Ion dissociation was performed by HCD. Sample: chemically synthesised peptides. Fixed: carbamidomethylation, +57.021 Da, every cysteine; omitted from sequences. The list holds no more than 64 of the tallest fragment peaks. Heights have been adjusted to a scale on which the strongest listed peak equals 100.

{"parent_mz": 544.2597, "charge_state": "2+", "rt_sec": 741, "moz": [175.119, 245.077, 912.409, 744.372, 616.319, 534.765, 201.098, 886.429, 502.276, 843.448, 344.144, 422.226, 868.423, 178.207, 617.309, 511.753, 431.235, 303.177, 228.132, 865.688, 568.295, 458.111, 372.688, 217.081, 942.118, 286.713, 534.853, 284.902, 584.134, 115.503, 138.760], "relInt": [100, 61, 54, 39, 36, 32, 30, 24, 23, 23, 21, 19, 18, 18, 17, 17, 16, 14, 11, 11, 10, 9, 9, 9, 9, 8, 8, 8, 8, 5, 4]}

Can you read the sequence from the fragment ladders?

Given a precursor m/z of 544.2597 and a charge of 2+, the neutral mass equals 1086.505 Da.

y ions in order from the C-terminus, measured from water plus a proton (19.018):
y1 175.119: +156.101 = R
y2 303.177: +128.058 = Q
y3 431.235: +128.058 = Q
y4 502.276: +71.041 = A
y5 616.319: +114.043 = N
y6 744.372: +128.053 = Q
y7 843.448: +99.076 = V
Last y ion to MH+: 244.06 = a gap that may be D + E (this step gives no order)

Start at 1.007 (a proton) and follow the b series from the N-terminus:
b2 245.077: +244.070 = a gap that may be D + E, or M(+15.99) + P (this step gives no order)
b3 344.144: +99.067 = V

Putting the steps together: <244.070>VQNAQQR. This is not a full sequence.

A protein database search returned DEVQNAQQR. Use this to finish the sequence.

Gap 244.070 -> DE (244.070)
Calculated mass 1086.505 Da; observed 1086.505 Da.

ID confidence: confident
Peak assignments: y1 at 175.119; a2 at 217.081; int. VQ at 228.132; b2 at 245.077; y2 at 303.177; b3 at 344.144; y6^2 at 372.688; y7^2 at 422.226; y3 at 431.235; y4 at 502.276; y5 at 616.319; y6 at 744.372; y7 at 843.448